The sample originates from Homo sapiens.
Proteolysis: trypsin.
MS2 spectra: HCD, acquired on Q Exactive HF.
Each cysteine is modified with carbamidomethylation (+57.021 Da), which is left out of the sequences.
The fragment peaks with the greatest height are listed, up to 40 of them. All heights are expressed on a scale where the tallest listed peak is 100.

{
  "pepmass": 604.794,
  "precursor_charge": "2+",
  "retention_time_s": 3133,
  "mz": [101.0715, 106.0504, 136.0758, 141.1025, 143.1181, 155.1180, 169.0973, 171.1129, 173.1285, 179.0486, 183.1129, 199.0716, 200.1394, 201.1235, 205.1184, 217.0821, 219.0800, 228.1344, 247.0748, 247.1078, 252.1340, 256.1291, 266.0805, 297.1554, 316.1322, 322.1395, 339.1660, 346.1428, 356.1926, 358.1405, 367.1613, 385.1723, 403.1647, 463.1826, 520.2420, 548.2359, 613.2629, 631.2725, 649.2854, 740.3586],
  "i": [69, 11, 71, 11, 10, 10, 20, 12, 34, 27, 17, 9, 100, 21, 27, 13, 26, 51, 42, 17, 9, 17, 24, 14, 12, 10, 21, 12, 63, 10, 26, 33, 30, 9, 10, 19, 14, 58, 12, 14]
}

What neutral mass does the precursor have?
Taking the proton mass 1.00728 off the m/z and then multiplying by 2 gives 1207.573 Da.

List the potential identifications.
NLQPASEYTVS, 99%

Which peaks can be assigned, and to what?
200.1394 a2, 136.0758 Y immonium, 101.0715 Q immonium, 356.1926 b3, 228.1344 b2, 385.1723 PASE internal, 205.1184 y2, 339.1660 b3-NH3, 548.2359 PASEY internal, 256.1291 PAS internal, 297.1554 QPA internal, 740.3586 b7, 649.2854 PASEYT internal, 106.0504 y1

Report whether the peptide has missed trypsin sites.
None.

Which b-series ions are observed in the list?
b2, b3 and b7.

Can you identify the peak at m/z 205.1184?
The peak at m/z 205.1184 comes from y2, that is, the last 2 residues (VS), charge 1+.